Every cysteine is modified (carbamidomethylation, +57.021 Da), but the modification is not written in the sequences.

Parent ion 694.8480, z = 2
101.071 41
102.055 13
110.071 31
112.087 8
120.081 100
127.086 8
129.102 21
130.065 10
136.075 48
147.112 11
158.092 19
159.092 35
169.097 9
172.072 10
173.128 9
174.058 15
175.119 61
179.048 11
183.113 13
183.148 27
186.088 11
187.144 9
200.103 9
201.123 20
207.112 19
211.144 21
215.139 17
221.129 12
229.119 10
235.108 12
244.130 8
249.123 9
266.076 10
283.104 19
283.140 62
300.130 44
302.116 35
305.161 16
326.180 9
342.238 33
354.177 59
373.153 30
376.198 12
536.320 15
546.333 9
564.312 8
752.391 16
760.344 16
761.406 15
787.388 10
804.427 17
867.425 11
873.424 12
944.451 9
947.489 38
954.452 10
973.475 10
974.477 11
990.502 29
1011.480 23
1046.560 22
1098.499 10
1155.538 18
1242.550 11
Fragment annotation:
* 175.119 = y1 +R
* 546.333 = y4 +SLK(carb)
* 804.427 = y6 +EE
* 990.502 = y7 +W
* 172.072 = b2 +NG
* 300.130 = b3 +Q
* 158.092 = y1-NH3
* 787.388 = y6-NH3
* 973.475 = y7-NH3
* 283.104 = b3-NH3
* 101.071 = Q immonium
* 102.055 = E immonium
* 112.087 = R-NH3 immonium
* 159.092 = W immonium
* 974.477 = y7-NH3+i
Proposed sequence: NGQVWEESLK(carb)R
P(correct): 0.85
Other possibilities: other (0.15)
Modifications: carbamylation on K10; Chemical formula: C59H93N19O20; Calculated mass: 1387.6844 Da; Precursor error: -2.1 ppm; Bond coverage: 6 of 10; Species: Homo sapiens; Observed mass: 1387.681 Da; Stretches of unproven order: N1-G2, S8-K10

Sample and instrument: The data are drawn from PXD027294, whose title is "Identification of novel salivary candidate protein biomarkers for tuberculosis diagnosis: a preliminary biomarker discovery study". Sample source (organism): Homo sapiens. For digestion, trypsin was used. For these measurements the instrument was Q Exactive and fragmentation was done by HCD.